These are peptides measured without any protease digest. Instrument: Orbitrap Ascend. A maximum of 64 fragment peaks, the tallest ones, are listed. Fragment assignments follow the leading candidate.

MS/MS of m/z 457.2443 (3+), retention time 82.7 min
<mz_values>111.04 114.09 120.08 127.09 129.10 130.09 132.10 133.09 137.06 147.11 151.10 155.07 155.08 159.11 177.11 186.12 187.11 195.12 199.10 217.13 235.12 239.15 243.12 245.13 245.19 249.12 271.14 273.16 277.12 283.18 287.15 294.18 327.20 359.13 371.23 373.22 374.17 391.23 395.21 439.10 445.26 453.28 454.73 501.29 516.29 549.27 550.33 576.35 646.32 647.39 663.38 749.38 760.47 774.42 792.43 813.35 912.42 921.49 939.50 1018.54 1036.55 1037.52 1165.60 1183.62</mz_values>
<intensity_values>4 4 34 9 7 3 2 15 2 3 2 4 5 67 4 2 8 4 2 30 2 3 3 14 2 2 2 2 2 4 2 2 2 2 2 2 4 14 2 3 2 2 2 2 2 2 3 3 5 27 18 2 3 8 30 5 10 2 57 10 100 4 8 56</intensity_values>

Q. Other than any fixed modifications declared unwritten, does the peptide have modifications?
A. Negative.

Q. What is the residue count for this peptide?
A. It has 12 residues.

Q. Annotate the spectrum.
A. y1 = 147.11, y2 = 294.18, y3 = 391.23, y5 = 576.35, y6 = 663.38, y7 = 792.43, y8 = 939.50, y9 = 1036.55, y10 = 1183.62, y10(3+) = 395.21, b2 = 187.11, y1-H2O = 129.10, y1-NH3 = 130.09, y3-H2O = 373.22, y7-H2O = 774.42, y8-H2O = 921.49, y9-H2O = 1018.54, y10-H2O = 1165.60, a2 = 159.11, GK internal = 186.12, FP-CO internal = 217.13, FP internal = 245.13, FE-CO internal = 249.12, SGK internal = 273.16, FE internal = 277.12, GKP internal = 283.18, PFE internal = 374.17, PFESGK internal = 646.32, imm(F) = 120.08

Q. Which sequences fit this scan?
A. SVFPFESGKPFK [0.99]